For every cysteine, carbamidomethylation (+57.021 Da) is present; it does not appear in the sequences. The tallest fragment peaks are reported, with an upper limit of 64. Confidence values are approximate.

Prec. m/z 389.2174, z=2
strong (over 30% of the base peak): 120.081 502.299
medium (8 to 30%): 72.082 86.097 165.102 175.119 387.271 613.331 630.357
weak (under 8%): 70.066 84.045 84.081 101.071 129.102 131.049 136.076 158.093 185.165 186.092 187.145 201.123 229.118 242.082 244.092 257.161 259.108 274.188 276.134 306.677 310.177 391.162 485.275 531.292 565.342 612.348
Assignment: FGADVIR (45%); or FGADVLR (45%)
The sequence fits with Ile and with Leu.
Observed mass: 776.420 Da
What each peak is for the first candidate: immonium F (120.081) | y4 (502.299) | y1 (175.119) | y6-NH3 (613.331) | y3 (387.271) | y6 (630.357) | immonium L/I (86.097) | immonium V (72.082) | y6-H2O++ (306.677) | b3 (276.134) | y1-NH3 (158.093) | y4-NH3 (485.275) | y6-H2O (612.348) | b4 (391.162) | int GAD (244.092)

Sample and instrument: Sample from Burkholderia sp. H5.7(2011). Experimental condition: strain: SRS-46; genome: SAMN08567954; material: cells; treatment: untreated (no uranium); dose: 0 µM uranium; time: 1 day; medium: 4 M medium with 0.04% yeast extract. The digestion used trypsin. Instrument = Q Exactive.